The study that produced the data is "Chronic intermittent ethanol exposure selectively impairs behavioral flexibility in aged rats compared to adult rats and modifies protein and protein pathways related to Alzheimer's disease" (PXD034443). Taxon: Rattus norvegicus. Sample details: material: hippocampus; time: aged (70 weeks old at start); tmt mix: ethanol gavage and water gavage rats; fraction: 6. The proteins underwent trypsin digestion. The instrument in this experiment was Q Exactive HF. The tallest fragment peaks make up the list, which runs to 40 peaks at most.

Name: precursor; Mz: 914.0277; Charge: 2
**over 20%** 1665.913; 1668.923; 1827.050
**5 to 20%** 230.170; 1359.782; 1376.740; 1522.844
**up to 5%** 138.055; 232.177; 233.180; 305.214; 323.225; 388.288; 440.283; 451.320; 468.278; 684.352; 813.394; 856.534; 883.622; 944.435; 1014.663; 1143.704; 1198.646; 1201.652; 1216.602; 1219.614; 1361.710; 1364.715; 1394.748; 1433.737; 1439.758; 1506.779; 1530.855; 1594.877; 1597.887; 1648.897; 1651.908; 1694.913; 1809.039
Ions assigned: 1827.050: precursor | 1359.782: y6 | 1376.740: b6 | 468.278: b1 | 813.394: b4 | 451.320: y1 | 305.214: whole tag | 883.622: y2 | 1014.663: y3 | 944.435: b5 | 1143.704: y4 | 684.352: b3 | 440.283: a1
Interpretation: (tmtpro)-YSEEMK(tmtpro)K(tmtpro), 90%
Elemental formula: C63[13C]21H138N12[15N]6O23S
Calculated monoisotopic mass: 1826.0430 Da
Explained intensity: 44%
Observed mass: 1826.041 Da
Order not fixed by the main ion series: S2-E3